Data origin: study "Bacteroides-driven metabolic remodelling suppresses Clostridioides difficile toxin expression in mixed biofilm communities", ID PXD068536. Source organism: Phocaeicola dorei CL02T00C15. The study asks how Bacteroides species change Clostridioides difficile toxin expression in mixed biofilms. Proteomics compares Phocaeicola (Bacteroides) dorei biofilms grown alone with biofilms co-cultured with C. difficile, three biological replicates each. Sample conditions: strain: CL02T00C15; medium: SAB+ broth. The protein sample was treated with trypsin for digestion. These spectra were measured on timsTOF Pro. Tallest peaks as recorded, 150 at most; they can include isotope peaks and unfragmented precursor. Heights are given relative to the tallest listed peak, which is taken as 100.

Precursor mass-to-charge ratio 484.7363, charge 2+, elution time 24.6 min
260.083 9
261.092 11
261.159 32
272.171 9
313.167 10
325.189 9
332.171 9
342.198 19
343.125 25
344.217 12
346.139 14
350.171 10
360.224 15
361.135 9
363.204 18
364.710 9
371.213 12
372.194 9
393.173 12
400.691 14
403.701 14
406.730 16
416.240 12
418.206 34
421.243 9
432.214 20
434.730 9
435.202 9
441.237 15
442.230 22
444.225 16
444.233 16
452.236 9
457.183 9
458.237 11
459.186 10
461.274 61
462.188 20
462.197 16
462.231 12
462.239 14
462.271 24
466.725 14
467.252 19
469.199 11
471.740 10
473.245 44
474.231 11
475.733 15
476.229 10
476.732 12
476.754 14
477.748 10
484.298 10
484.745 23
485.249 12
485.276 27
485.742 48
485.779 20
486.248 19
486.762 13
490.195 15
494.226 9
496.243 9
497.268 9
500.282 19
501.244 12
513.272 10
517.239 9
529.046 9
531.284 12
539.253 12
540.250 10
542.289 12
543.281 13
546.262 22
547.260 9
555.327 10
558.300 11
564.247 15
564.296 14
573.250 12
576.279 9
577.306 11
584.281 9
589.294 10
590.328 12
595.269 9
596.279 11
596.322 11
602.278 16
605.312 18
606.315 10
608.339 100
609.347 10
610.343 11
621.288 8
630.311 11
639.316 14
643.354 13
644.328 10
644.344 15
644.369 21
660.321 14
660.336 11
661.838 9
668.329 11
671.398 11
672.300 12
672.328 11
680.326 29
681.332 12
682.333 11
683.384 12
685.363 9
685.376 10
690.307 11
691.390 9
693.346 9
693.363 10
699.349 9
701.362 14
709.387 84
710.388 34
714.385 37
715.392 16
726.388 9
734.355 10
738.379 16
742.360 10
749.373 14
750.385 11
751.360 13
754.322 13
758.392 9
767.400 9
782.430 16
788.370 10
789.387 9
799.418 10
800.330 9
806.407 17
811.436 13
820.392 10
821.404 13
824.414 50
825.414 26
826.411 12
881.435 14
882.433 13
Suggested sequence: SGDTFTVNK, probability 99%
Precursor error: -3.1 ppm | Explained intensity: 26% | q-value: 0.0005
Peak annotations:
343.125 b4-18
350.171 TFT internal
360.224 y3
361.135 b4
403.701 y7-18^2+
432.214 y8-18^2+
461.274 y4
462.231 FTVN internal
475.733 precursor-18^2+
476.229 precursor-17^2+
476.732 precursor-17^2+ isotope
490.195 b5-18
590.328 y5-18
608.339 y5
609.347 y5 isotope
690.307 b7-18
709.387 y6
710.388 y6 isotope
806.407 y7-18
824.414 y7
825.414 y7 isotope
826.411 y7 2nd isotope
881.435 y8
882.433 y8 isotope